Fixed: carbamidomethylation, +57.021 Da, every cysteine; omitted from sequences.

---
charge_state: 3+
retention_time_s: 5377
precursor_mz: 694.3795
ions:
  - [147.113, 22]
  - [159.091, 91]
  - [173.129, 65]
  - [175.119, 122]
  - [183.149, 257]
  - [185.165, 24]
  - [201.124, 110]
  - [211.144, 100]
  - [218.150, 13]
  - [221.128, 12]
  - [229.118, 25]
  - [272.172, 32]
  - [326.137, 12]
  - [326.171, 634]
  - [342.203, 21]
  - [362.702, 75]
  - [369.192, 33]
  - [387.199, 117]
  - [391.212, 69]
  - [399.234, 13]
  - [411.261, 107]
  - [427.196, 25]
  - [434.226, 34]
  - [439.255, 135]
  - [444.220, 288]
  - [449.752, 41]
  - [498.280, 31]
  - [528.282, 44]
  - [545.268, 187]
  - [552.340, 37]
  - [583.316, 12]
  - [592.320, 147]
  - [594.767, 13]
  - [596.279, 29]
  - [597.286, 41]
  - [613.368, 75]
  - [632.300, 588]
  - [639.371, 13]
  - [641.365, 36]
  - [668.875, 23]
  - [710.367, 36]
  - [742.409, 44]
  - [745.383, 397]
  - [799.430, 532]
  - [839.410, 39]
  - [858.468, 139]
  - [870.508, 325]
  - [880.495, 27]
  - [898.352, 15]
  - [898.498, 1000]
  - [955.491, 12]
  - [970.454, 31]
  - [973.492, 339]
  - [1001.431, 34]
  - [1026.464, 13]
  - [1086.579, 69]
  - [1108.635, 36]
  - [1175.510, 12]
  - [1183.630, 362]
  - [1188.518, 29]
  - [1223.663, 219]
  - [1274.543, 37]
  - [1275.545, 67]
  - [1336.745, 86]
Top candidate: RIEELTGVPIDIISTGPDR, probability 0.99
Chemical formula: C90H153N25O31 | Precursor mass error: +0.1 ppm | Share of listed intensity explained: 90% | Bonds covered: 15 of 18 | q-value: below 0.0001 | Protein's organism: Escherichia coli | Precursor neutral mass: 2080.117 Da
Interpreted peaks: {"175.119": "y1", "387.199": "y3", "444.220": "y4", "545.268": "y5", "632.300": "y6", "745.383": "y7", "858.468": "y8", "973.492": "y9", "1086.579": "y10", "1183.630": "y11", "592.320": "y11^2", "399.234": "b3", "528.282": "b4", "641.365": "b5", "742.409": "b6", "799.430": "b7", "898.498": "b8", "449.752": "b8^2", "498.280": "b9^2", "1108.635": "b10", "1223.663": "b11", "1336.745": "b12", "668.875": "b12^2", "369.192": "y3-18", "427.196": "y4-17", "955.491": "y9-18", "583.316": "y11-18^2", "362.702": "b6-18^2", "391.212": "b7-18^2", "880.495": "b8-18", "613.368": "a5", "870.508": "a8", "173.129": "internal IS-28", "183.149": "internal PI-28", "201.124": "internal IS", "211.144": "internal PI", "229.118": "internal ID", "326.171": "internal PID", "342.203": "internal IDI", "439.255": "internal PIDI", "552.340": "internal PIDII", "639.371": "internal PIDIIS"}

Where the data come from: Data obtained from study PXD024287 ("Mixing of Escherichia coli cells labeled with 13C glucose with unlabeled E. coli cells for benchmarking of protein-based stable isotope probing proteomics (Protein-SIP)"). Derived from Escherichia coli. Recorded for this sample: strain: K-12; material: cell pellet; medium: M9 minimal medium with glucose. Cleaved with trypsin. The instrument in this experiment was Q Exactive Plus; ions were fragmented by HCD.